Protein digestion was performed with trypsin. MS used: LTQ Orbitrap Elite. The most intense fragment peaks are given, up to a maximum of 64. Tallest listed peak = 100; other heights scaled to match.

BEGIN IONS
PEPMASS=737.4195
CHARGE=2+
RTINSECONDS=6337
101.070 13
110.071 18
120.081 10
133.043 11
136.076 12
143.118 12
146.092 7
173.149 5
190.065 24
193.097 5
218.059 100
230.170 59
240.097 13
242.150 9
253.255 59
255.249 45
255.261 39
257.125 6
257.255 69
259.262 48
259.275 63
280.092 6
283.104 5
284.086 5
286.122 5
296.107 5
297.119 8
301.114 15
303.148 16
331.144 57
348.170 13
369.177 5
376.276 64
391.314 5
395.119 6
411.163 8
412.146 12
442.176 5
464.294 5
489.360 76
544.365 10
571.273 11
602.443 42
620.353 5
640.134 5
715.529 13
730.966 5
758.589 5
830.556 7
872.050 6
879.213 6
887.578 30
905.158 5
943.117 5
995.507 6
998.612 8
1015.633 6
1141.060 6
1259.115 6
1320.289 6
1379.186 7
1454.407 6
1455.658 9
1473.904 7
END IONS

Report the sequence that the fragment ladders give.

The precursor, m/z 737.4195 with charge state 2+, has neutral mass 1472.824 Da.

y ladder (C-terminus first), start = water + proton (19.018):
y1 376.276: +357.258 = K(+229.16)
y2 489.360: +113.084 = L/I
y3 602.443: +113.083 = L/I
y4 715.529: +113.086 = L/I
y5 830.556: +115.027 = D
y6 887.578: +57.022 = G
y7 1015.633: +128.055 = Q
Spacing between the final y ion and MH+: 458.20 = unidentified residues

Start at 1.007 (a proton) and follow the b series from the N-terminus:
b2 218.059: +217.052 = possibly C(+57.02) + G
b3 331.144: +113.085 = L/I

The complement of y 1015.633 lies 128.06 from b 331.144: Q

What the steps support is [217.052]LQQGDLLLK(+229.16); they leave the rest open. Leu and Ile weigh the same, so both are written L.

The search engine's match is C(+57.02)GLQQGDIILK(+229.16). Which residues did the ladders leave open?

C(+57.02)G weighs 217.052, for the gap of 217.052.
Calculated mass 1472.822 Da; observed 1472.824 Da.

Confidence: 99%
What each peak is: y1 (376.276), y2 (489.360), y3 (602.443), y4 (715.529), y5 (830.556), y6 (887.578), y7 (1015.633), b2 (218.059), b3 (331.144), y7-NH3 (998.612), b4-NH3 (442.176), a1 (133.043), a2 (190.065), a3 (303.148), internal-QGD (301.114), immonium Q (101.070), cleaved tag (230.170)